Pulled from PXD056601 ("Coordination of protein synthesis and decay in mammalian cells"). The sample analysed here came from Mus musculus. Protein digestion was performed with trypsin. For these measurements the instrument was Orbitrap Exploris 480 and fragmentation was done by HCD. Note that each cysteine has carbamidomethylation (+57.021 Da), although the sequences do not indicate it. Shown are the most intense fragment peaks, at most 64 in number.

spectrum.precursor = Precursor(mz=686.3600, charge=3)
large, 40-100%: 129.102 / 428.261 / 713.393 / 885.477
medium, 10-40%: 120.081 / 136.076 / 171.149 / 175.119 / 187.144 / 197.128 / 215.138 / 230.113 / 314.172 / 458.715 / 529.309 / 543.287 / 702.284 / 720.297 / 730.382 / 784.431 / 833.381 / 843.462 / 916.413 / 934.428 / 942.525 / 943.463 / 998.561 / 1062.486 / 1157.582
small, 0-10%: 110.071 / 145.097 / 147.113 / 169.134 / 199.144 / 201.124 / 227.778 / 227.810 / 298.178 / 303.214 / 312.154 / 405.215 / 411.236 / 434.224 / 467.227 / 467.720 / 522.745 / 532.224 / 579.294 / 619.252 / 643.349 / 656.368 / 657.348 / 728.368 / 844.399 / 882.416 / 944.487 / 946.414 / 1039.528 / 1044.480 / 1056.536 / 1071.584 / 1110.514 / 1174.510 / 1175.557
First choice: FKEISFAYEVLSNPEKR (prob. 99%)
Modified residues: none; Monoisotopic mass: 2056.0629 Da; Explained intensity: 15%; Cleavages seen: 9 of 16; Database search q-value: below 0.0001; Protein's organism: Mus musculus; Order taken from the database: F1-E3, I4-Y8, P14-E15
Interpreted peaks: F immonium 120.081; Y immonium 136.076; y1 175.119; y2 303.214; b3 405.215; y4 529.309; y5 643.349; y6 730.382; y7 843.462; y8 942.525; y9 1071.584